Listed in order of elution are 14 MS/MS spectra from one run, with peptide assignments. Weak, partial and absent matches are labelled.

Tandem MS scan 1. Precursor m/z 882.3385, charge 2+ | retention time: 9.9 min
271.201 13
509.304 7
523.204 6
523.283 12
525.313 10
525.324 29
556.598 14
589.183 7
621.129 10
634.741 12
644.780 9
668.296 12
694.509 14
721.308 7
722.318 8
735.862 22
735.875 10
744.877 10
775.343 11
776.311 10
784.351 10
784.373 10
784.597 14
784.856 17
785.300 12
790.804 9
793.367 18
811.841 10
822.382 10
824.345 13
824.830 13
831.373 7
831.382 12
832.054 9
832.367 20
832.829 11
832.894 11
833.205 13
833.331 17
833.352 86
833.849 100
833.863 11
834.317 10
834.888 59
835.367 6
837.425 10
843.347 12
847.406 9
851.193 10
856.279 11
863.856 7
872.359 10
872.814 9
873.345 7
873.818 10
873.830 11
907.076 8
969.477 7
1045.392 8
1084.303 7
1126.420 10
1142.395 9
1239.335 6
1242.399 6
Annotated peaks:
- 525.324: y4
- 873.345: y6 +T[Phospho]S[Phospho]
- 1242.399: y9 +SS[Phospho]D
- 776.311: b6
- 1239.335: b9 +DT[Phospho]S[Phospho]
- 793.367: b7-98
- 833.352: precursor-98^2+
- 873.818: precursor-17^2+
- 833.849: precursor-98^2+ 13C
Peptide matches:
1) IRHDSS[Phospho]DT[Phospho]S[Phospho]PPRR, probability 10%
2) IRHDS[Phospho]S[Phospho]DTS[Phospho]PPRR, probability 10%
3) IRHDS[Phospho]SDT[Phospho]S[Phospho]PPRR, probability 5%
The fragments leave the site open.

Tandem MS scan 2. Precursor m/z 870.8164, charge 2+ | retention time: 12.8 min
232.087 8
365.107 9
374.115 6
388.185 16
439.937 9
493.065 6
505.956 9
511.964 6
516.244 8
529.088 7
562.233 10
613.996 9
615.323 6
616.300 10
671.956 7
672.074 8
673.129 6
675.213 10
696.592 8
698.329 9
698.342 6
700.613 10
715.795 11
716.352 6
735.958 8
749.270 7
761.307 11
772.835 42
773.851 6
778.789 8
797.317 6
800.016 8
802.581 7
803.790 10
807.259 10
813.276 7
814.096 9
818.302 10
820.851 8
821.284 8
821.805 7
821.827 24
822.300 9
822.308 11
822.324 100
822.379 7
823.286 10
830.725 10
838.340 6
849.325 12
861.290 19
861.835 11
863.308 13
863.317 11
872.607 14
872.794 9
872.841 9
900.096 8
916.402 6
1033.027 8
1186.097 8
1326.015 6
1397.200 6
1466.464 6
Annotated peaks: no ion series assigned
Peptide matches:
1) S[Phospho]SDSDSSDSESDTGKR isolated at M+1, probability 35%
2) SSDS[Phospho]DSSDSESDTGKR isolated at M+1, probability 5%
The fragments leave the site open.

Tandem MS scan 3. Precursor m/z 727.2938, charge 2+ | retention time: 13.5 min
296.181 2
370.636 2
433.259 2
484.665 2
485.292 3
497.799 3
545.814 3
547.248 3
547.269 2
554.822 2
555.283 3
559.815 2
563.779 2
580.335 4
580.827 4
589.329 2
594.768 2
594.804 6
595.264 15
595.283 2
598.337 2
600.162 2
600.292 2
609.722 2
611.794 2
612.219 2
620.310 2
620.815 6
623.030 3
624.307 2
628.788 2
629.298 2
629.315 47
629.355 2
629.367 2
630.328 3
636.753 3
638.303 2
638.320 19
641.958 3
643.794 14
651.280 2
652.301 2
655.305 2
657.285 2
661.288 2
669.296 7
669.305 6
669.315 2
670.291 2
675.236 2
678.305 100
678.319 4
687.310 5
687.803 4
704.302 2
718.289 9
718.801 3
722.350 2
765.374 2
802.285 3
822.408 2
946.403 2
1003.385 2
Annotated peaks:
- 485.292: y4
- 765.374: y6 +LS[Phospho]
- 595.264: y9^2+ +S[Phospho]RT
- 643.794: y10^2+ +P
- 802.285: b6
- 594.804: y10-98^2+
- 704.302: b6-98
- 678.305: precursor-98^2+
- 718.289: precursor-18^2+
Peptide matches:
1) S[Phospho]PS[Phospho]RTLS[Phospho]PGRR, probability 55%
2) S[Phospho]PSRT[Phospho]LS[Phospho]PGRR, probability 40%
The fragments leave the site open.
From protein: Serine/threonine-protein kinase PRP4 homolog (PRP4K, Q13523); Taxon: Homo sapiens

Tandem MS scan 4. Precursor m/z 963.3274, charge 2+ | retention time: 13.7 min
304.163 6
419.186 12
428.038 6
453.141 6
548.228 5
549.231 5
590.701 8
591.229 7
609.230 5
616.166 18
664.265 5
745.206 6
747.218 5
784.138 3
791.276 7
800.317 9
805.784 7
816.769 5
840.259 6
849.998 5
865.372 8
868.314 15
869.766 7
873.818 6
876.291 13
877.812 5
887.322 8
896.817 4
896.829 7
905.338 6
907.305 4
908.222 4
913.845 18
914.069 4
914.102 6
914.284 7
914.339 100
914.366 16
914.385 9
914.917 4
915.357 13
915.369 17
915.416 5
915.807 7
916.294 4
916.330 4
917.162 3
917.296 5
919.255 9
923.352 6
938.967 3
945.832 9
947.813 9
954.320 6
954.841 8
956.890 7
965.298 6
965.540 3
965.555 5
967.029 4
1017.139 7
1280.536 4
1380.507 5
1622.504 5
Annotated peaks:
- 419.186: y5
- 548.228: y6 +E
- 800.317: y8 +HD
- 591.229: y11^2+ +HDE
- 616.166: b5
- 745.206: b6 +E
- 917.296: b16-17^2+
- 914.339: precursor-98^2+
- 954.320: precursor-18^2+
Peptide matches:
1) FAS[Phospho]DDEHDEHDENGATG, probability 45%

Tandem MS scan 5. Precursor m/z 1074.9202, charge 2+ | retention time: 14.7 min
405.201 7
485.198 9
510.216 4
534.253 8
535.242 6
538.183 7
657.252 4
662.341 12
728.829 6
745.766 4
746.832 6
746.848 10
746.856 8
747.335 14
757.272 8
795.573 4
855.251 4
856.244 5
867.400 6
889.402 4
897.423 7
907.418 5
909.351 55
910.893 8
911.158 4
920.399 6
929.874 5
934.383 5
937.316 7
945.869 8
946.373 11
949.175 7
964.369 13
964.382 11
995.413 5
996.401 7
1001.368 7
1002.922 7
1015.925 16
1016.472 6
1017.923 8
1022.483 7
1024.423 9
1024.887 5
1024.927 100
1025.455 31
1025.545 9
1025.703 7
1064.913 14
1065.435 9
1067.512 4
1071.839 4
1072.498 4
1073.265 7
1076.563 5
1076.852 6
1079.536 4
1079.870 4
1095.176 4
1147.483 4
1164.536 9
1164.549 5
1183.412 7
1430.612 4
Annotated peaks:
- 405.201: y3 +EEK
- 662.341: y5 +KE
- 856.244: b7
- 1001.368: b16^2+
- 1016.472: y8-18
- 1025.455: precursor-98^2+
- 1065.435: precursor-18^2+
Peptide matches:
1) EVS[Phospho]DDETEEKEDKEEEK isolated at M+1, probability 25%
2) EVSDDET[Phospho]EEKEDKEEEK isolated at M+1, probability 10%
The fragments leave the site open.

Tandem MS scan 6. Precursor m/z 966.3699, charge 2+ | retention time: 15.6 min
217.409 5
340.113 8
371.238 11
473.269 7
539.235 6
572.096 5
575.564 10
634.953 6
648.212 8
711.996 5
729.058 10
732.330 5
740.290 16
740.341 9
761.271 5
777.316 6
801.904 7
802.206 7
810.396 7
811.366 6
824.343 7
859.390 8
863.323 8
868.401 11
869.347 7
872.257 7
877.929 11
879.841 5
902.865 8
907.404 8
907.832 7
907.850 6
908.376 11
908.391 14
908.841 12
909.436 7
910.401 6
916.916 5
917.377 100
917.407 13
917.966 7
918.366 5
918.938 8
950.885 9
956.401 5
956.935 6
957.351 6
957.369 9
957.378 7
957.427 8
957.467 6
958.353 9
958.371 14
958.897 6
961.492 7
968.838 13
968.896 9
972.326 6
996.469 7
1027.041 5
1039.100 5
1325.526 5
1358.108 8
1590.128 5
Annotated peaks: no ion series assigned
Peptide matches: no confident match

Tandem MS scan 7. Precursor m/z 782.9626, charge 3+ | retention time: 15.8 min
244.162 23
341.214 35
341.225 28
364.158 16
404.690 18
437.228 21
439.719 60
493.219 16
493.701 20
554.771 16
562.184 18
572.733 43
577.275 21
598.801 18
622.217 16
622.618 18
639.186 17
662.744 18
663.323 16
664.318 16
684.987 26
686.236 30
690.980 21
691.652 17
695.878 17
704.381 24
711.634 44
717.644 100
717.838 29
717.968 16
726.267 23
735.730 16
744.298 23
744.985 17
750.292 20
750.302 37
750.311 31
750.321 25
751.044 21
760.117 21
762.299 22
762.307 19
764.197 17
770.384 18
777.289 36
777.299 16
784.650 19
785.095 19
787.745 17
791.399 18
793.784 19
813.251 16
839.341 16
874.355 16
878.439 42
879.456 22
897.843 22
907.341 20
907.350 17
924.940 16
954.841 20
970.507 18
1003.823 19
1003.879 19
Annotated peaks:
- 244.162: y2 +PK
- 341.214: y3 +P
- 704.381: y6 +PEH
- 791.399: y7 +S
- 878.439: y8 +S
- 439.719: y8^2+
- 554.771: y10^2+ +TE
- 793.784: y14^2+
- 1003.823: b18^2+
- 897.843: y16-18^2+
- 437.228: b5-98
- 663.323: b7-98
- 686.236: b13-98^2+
- 813.251: b15-18^2+
- 954.841: b18-98^2+
- 750.302: precursor-98^3+
- 777.289: precursor-17^3+
- 364.158: int. PEH
Peptide matches:
1) GRGPS[Phospho]PEGSS[Phospho]S[Phospho]TESSPEHPPK, probability 20%
2) GRGPS[Phospho]PEGS[Phospho]S[Phospho]STESSPEHPPK, probability 15%
3) GRGPS[Phospho]PEGS[Phospho]SS[Phospho]TESSPEHPPK, probability 15%
4) GRGPS[Phospho]PEGSSS[Phospho]T[Phospho]ESSPEHPPK, probability 5%
The fragments leave the site open.

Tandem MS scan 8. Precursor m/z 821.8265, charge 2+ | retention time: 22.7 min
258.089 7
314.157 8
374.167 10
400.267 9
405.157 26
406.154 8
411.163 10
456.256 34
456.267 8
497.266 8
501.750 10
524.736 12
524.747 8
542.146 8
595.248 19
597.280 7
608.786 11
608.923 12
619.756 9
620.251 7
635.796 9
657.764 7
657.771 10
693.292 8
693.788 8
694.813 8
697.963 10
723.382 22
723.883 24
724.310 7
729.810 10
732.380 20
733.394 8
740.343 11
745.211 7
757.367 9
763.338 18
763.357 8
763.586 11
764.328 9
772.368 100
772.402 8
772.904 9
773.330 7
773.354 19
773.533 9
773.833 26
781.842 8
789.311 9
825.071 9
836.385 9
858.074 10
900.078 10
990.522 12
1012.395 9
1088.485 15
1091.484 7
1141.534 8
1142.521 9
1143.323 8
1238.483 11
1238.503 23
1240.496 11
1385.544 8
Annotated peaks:
- 411.163: y3 +S[Phospho]PK
- 595.248: y5 +PS
- 1012.395: y9
- 1238.503: y11 +PE
- 619.756: y11^2+
- 1385.544: y12 +F
- 693.292: y12^2+
- 258.089: b2 +PC[Carbamidomethyl]
- 405.157: b3 +F
- 497.266: y5-98
- 724.310: y13-98^2+
- 693.788: y12^2+ 13C
Peptide matches:
1) PC[Carbamidomethyl]FPENESSPSS[Phospho]PK, probability 65%

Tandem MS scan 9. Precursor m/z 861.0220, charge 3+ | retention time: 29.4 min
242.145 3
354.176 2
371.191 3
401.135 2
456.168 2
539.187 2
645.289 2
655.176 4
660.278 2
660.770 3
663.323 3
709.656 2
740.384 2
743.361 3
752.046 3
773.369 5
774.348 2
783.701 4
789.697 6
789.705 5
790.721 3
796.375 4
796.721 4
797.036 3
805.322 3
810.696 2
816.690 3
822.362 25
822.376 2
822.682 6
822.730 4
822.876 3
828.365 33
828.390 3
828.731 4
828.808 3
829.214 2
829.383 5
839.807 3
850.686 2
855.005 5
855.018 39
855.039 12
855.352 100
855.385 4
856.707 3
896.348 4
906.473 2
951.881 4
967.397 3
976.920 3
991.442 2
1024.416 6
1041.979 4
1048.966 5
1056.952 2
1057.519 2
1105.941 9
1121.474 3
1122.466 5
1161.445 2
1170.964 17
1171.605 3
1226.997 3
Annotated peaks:
- 655.176: y5
- 456.168: y7^2+ +QK
- 839.807: y13^2+
- 896.348: y14^2+ +L
- 1024.416: y16^2+ +QQ
- 1105.941: y17^2+ +Y
- 1226.997: y19^2+ +LE
- 371.191: b3 +QLE
- 1056.952: y17-98^2+
- 1121.474: y18-98^2+
- 1161.445: y18-18^2+
- 645.289: b5-17
- 743.361: b12-18^2+
- 1041.979: b17-98^2+
- 828.365: precursor-98^3+
- 855.018: precursor-18^3+
- 855.352: precursor-17^3+
Peptide matches:
1) QLEYQQLEDDKLS[Phospho]QKSS[Phospho]S[Phospho]SK, probability 15%
2) QLEYQQLEDDKLS[Phospho]QKS[Phospho]SSS[Phospho]K, probability 15%
3) QLEYQQLEDDKLS[Phospho]QKS[Phospho]SS[Phospho]SK, probability 15%
4) QLEYQQLEDDKLS[Phospho]QKSS[Phospho]SS[Phospho]K, probability 15%
The fragments leave the site open.

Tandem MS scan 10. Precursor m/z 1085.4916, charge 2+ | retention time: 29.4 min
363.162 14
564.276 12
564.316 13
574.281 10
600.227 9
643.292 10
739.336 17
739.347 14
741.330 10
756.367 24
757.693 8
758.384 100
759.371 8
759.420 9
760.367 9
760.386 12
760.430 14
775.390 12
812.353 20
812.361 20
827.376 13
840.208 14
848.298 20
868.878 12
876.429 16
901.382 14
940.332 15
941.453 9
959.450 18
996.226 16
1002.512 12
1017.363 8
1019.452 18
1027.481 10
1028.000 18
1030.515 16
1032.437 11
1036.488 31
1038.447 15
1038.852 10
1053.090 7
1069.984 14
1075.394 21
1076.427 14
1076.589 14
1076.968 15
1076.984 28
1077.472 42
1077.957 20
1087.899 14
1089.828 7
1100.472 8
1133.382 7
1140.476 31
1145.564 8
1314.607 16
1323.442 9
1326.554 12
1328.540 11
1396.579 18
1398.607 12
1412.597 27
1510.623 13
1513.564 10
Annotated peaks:
- 564.276: y4
- 758.384: y6 +PP
- 1140.476: y9 +NST[Phospho]
- 1396.579: y12 +ANA
- 812.361: y15^2+ +GAV
- 959.450: b10
- 1030.515: b11 +A
- 1412.597: b14 +NST[Phospho]
- 739.336: y13-18^2+
- 756.367: b8-18
- 941.453: b10-18
- 1314.607: b14-98
- 1036.488: precursor-98^2+
- 1076.968: precursor-17^2+
Peptide matches:
1) LSMSQGAVANANST[Phospho]PPPYER, probability 40%
2) LSMSQGAVANANS[Phospho]TPPPYER, probability 15%
The fragments leave the site open.

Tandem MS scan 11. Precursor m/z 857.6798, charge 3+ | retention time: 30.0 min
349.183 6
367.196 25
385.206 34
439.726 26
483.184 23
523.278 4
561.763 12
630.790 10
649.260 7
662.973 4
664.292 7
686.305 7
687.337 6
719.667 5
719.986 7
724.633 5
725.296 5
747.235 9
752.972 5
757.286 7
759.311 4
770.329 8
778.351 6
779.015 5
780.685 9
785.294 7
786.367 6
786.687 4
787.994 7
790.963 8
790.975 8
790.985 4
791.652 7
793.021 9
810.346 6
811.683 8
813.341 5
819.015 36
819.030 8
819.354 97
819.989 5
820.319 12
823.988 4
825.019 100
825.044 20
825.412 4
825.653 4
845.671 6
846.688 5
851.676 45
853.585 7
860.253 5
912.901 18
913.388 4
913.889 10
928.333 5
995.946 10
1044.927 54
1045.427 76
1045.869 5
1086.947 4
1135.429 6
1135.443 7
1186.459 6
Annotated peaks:
- 439.726: y7^2+
- 561.763: y9^2+ +ED
- 770.329: y12^2+ +S[Phospho]LH
- 912.901: y15^2+ +PTS
- 1044.927: y17^2+ +PS[Phospho]
- 1135.429: y18^2+ +T[Phospho]
- 757.286: y18^3+
- 790.975: y19^3+ +T
- 483.184: b4
- 747.235: b6 +PS[Phospho]
- 995.946: y17-98^2+
- 385.206: b4-98
- 649.260: b6-98
- 825.019: precursor-98^3+
- 851.676: precursor-18^3+
- 1045.427: y17^2+ 13C
Peptide matches:
1) LSTT[Phospho]PS[Phospho]PTSS[Phospho]LHEDGVEDFRR, probability 60%
2) LS[Phospho]TTPS[Phospho]PTSS[Phospho]LHEDGVEDFRR, probability 10%
3) LSTT[Phospho]PS[Phospho]PTS[Phospho]SLHEDGVEDFRR, probability 10%
The fragments leave the site open.

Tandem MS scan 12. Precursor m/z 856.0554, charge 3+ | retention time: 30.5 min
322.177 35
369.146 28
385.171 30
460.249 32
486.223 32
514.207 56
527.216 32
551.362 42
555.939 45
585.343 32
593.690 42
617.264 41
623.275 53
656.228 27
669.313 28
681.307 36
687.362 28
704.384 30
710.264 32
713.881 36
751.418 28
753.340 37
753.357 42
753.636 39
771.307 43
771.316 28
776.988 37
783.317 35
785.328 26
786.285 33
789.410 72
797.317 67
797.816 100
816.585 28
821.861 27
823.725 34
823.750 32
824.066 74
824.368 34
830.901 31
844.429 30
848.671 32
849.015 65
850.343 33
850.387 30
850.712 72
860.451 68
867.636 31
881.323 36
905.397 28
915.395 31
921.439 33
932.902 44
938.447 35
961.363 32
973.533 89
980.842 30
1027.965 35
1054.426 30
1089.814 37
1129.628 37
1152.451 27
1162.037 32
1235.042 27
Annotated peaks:
- 460.249: y4
- 789.410: y7 +SEL
- 860.451: y8 +A
- 973.533: y9 +L
- 1129.628: y11 +GV
- 1235.042: y22^2+
- 514.207: b5
- 797.317: b14^2+
- 932.902: b17^2+ +LAS
- 905.397: y16-18^2+
- 710.264: b12-18^2+
- 486.223: a5
- 850.387: precursor-17^3+
- 797.816: b14^2+ 13C
Peptide matches:
1) PSEEAPKC[Carbamidomethyl]S[Phospho]QDQGVLASELAQNK, probability 75%
2) PS[Phospho]EEAPKC[Carbamidomethyl]SQDQGVLASELAQNK, probability 10%
The fragments leave the site open.
From protein: Coiled-coil domain-containing protein 86 (CCDC86, Q9H6F5); Taxon: Homo sapiens

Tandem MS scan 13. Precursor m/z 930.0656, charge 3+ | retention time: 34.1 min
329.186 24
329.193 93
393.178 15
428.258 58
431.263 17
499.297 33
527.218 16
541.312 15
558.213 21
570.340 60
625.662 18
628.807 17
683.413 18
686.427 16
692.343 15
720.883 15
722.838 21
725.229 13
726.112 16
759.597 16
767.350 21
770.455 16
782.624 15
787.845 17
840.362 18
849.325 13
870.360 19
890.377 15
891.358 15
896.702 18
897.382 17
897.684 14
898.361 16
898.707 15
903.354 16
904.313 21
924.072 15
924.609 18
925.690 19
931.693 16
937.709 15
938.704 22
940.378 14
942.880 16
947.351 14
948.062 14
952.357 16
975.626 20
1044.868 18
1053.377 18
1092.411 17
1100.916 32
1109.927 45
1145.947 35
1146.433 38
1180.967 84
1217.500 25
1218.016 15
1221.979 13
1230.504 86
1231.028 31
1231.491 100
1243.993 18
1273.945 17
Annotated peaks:
- 329.193: y3 +PGR
- 428.258: y4 +V
- 499.297: y5 +A
- 570.340: y6 +A
- 683.413: y7 +I
- 770.455: y8 +S
- 558.213: b9^2+
- 1053.377: b17^2+
- 1109.927: b18^2+ +I
- 1180.967: b20^2+ +AA
- 1230.504: b21^2+ +V
- 1044.868: b17-17^2+
- 1100.916: b18-18^2+
- 1221.979: b21-17^2+
- 924.072: precursor-18^3+
Peptide matches:
1) RIMEETS[Phospho]GMEEEEEEESIAAVPGR, probability 50%
2) RIMEET[Phospho]SGMEEEEEEESIAAVPGR, probability 25%
The fragments leave the site open.

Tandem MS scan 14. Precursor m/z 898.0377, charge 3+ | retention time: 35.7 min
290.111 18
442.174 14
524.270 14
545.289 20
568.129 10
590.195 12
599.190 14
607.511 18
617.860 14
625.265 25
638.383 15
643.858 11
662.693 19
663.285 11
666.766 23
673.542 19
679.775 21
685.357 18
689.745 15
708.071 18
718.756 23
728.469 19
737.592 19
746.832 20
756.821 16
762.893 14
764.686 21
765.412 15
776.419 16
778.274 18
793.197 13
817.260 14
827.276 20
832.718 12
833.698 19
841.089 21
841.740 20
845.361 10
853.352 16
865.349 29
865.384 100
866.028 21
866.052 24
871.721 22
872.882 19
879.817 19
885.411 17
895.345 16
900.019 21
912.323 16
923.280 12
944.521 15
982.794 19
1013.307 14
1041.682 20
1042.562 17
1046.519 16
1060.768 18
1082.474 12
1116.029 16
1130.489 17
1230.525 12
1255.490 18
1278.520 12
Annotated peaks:
- 776.419: y7
- 944.521: y9 +PA
- 885.411: y16^2+
- 1130.489: y20^2+
- 923.280: b7
- 662.693: b10^2+ +PHS[Phospho]
- 599.190: b5-98
- 817.260: b13-18^2+
- 865.384: precursor-98^3+
Peptide matches:
1) HS[Phospho]QPS[Phospho]PEPHS[Phospho]PTEPPAWGSSIVK, probability 30%

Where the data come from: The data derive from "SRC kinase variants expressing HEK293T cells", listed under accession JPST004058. Species of origin: Homo sapiens. Sample conditions: strain: HEK293T; material: cell lysate; extract: TiO2 phosphopeptide enrichment; genotype: GFP only (control). Protein digestion was performed with trypsin.